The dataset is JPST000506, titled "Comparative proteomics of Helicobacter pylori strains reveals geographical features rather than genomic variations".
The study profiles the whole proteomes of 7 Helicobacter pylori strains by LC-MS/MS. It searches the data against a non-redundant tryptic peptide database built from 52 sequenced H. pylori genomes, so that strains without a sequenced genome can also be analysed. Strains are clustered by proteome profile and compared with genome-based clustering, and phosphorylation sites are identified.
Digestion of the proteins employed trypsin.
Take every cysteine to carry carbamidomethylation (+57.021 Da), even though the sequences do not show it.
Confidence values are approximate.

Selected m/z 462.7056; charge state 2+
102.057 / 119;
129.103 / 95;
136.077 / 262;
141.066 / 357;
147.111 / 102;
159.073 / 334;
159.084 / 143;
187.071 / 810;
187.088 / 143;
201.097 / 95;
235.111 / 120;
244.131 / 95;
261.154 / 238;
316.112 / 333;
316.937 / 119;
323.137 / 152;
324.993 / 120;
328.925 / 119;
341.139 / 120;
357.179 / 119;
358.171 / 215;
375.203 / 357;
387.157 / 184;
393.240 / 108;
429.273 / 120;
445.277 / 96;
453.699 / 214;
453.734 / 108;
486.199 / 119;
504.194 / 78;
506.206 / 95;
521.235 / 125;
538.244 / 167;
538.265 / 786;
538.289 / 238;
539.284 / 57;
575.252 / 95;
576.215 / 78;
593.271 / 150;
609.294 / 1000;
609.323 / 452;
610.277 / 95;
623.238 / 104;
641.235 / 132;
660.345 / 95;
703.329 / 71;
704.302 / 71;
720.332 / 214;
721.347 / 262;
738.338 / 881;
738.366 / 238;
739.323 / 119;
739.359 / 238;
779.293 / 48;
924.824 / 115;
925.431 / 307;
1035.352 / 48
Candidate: GEEAYNNK [99%]
Modifications: none; Formula: C38H57N11O16; Calculated mass: 923.3985 Da; Precursor error: -2.0 ppm; Share of listed intensity explained: 50%; Precursor neutral mass: 923.397 Da; Stretches of unproven order: G1-E2
Peak annotations:
102.057 / 119 unknown;
129.103 / 95 y1-H2O;
136.077 / 262 imm(Y);
141.066 / 357 unknown;
147.111 / 102 y1;
159.073 / 334 unknown;
159.084 / 143 unknown;
187.071 / 810 b2;
187.088 / 143 unknown;
201.097 / 95 unknown;
235.111 / 120 unknown;
244.131 / 95 y2-NH3;
261.154 / 238 y2;
316.112 / 333 b3;
316.937 / 119 unknown;
323.137 / 152 unknown;
324.993 / 120 unknown;
328.925 / 119 unknown;
341.139 / 120 unknown;
357.179 / 119 unknown;
358.171 / 215 y3-NH3;
375.203 / 357 y3;
387.157 / 184 b4;
393.240 / 108 unknown;
429.273 / 120 unknown;
445.277 / 96 unknown;
453.699 / 214 p-H2O++;
453.734 / 108 unknown;
486.199 / 119 unknown;
504.194 / 78 unknown;
506.206 / 95 unknown;
521.235 / 125 y4-NH3;
538.244 / 167 unknown;
538.265 / 786 y4;
538.289 / 238 unknown;
539.284 / 57 unknown;
575.252 / 95 unknown;
576.215 / 78 unknown;
593.271 / 150 unknown;
609.294 / 1000 y5;
609.323 / 452 unknown;
610.277 / 95 unknown;
623.238 / 104 unknown;
641.235 / 132 unknown;
660.345 / 95 unknown;
703.329 / 71 unknown;
704.302 / 71 unknown;
720.332 / 214 y6-H2O;
721.347 / 262 unknown;
738.338 / 881 y6;
738.366 / 238 unknown;
739.323 / 119 unknown;
739.359 / 238 unknown;
779.293 / 48 unknown;
924.824 / 115 unknown;
925.431 / 307 unknown;
1035.352 / 48 unknown